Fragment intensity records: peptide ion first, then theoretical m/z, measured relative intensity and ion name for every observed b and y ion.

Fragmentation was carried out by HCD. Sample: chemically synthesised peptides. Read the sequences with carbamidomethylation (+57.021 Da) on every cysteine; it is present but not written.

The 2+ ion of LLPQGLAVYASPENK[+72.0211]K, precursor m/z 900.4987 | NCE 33
147.11 60 y1+
227.18 79 b2+
347.23 195 y2+
452.29 15 b4+
461.27 246 y3+
509.31 76 b5+
554.29 9 y9++
590.31 47 y4+
622.39 57 b6+
687.37 999 y5+
693.43 48 b7+
774.40 559 y6+
787.41 369 y14++
792.50 38 b8+
843.96 16 y15++
845.44 485 y7+
1008.50 927 y8+
1107.57 514 y9+
1178.61 607 y10+
1291.69 103 y11+
1348.71 468 y12+
1476.77 41 y13+
1573.82 118 y14+

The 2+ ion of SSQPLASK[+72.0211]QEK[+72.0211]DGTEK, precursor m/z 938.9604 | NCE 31
147.11 215 y1+
175.07 164 b2+
276.16 106 y2+
303.13 220 b3+
377.20 118 y3+
400.18 200 b4+
434.22 657 y4+
436.23 157 b8++
513.27 187 b5+
549.25 549 y5+
584.30 94 b6+
603.80 40 y9++
647.31 64 y10++
671.34 36 b7+
682.83 87 y11++
722.35 8 b12++
739.37 59 y12++
749.37 391 y6+
787.90 999 y13++
865.91 36 b15++
871.45 22 b8+
878.41 433 y7+
895.44 670 y15++
999.51 38 b9+
1006.47 304 y8+
1128.55 53 b10+
1206.58 284 y9+
1293.62 807 y10+
1328.67 7 b11+
1364.65 708 y11+
1477.74 155 y12+
1574.79 536 y13+
1601.77 17 b14+
1702.85 23 y14+

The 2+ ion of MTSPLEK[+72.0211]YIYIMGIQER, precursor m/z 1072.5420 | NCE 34
175.12 380 y1+
233.10 43 b2+
304.16 59 y2+
320.13 38 b3+
432.22 114 y3+
602.33 337 y5+
659.31 43 b6+
733.37 456 y6+
846.45 414 y7+
859.42 51 b7+
1009.51 999 y8+
1122.60 686 y9+
1285.66 853 y10+
1485.78 394 y11+
1614.82 249 y12+
1727.90 58 y13+
1824.96 107 y14+